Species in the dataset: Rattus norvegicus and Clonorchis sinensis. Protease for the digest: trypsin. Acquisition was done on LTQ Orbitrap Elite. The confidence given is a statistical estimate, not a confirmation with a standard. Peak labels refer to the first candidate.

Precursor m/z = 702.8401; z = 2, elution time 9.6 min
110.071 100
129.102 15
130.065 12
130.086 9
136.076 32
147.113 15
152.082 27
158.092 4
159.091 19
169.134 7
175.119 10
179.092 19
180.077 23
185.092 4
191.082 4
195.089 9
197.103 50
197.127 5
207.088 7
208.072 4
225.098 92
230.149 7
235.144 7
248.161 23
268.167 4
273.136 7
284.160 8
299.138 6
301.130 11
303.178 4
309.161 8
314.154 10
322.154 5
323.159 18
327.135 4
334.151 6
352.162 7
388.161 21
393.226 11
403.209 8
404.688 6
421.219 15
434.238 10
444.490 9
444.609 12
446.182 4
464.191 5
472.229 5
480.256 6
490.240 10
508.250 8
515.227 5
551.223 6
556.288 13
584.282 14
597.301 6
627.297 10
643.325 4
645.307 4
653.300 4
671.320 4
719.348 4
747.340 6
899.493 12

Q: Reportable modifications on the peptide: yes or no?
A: None to report.

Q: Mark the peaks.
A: 147.11 y1; 248.16 y2; 434.24 y3; 597.30 y4; 225.10 b2; 322.15 b3; 421.22 b4; 508.25 b5; 645.31 b6; 323.16 b6++; 404.69 b7++; 129.10 y1-H2O; 130.09 y1-NH3; 230.15 y2-H2O; 207.09 b2-H2O; 403.21 b4-H2O; 490.24 b5-H2O; 627.30 b6-H2O; 314.15 b6-H2O++; 197.10 a2; 393.23 a4; 480.26 a5; 169.13 PV-CO internal; 185.09 SP internal; 197.13 PV internal; 273.14 HY-CO internal; 284.16 SPV internal; 299.14 YY-CO internal; 301.13 HY internal; 327.14 YY internal; 388.16 SHY internal; 464.19 HYY internal; 551.22 SHYY internal; 584.28 PVSHY internal; 747.34 PVSHYY internal; 110.07 immonium H; 136.08 immonium Y; 159.09 immonium W

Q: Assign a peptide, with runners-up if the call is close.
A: HSPVSHYYWTK
Certainty: confident